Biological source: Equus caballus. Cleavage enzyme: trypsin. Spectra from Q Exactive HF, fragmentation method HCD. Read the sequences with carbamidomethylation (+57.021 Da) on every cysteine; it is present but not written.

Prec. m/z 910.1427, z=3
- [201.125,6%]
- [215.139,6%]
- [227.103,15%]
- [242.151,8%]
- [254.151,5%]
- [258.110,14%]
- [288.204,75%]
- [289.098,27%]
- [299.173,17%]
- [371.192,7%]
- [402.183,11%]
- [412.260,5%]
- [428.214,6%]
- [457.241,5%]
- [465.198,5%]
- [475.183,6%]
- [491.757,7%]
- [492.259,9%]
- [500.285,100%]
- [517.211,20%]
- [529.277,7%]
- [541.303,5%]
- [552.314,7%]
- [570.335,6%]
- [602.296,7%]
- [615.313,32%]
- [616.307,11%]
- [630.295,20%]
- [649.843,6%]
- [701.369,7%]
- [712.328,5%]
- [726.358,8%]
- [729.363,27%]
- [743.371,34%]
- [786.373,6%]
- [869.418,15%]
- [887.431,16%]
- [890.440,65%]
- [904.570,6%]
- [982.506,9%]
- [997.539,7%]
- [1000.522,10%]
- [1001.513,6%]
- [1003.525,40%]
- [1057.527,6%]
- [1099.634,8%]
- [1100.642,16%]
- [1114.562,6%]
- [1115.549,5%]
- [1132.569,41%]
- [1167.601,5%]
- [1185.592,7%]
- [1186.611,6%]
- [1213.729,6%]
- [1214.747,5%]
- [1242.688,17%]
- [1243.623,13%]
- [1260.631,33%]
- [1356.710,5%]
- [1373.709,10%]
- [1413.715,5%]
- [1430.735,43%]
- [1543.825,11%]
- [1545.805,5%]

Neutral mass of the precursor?
Neutral mass = 3 × (m/z − 1.00728) = 2727.406 Da.

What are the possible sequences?
CQLDLVGTLGQLGLQELFQDPDLR
Confidence in the match: 99%

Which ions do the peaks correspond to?
500.285: y4, 288.204: y2, 890.440: y7, 1430.735: y12, 1132.569: y9, 1003.525: y8, 743.371: y6, 1260.631: y10, 615.313: y5, 729.363: b6, 289.098: b2, 517.211: b4, 630.295: b5, 299.173: internal-LGQ, 887.431: b8, 869.418: b8-H2O, 258.110: internal-QE, 402.183: b3, 1543.825: y13, 1373.709: y11, 1000.522: b9, 982.506: b9-H2O, 242.151: internal-QL, 701.369: a6, 1185.592: b11, 371.192: internal-LQE, 602.296: a5, 1114.562: y9-H2O, 215.139: internal-TL, 428.214: internal-GLQE, 412.260: internal-LGQL, 1115.549: y9-NH3, 1413.715: y12-NH3

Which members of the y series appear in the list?
y2, y4, y5, y6, y7, y8, y9, y10, y11, y12 and y13.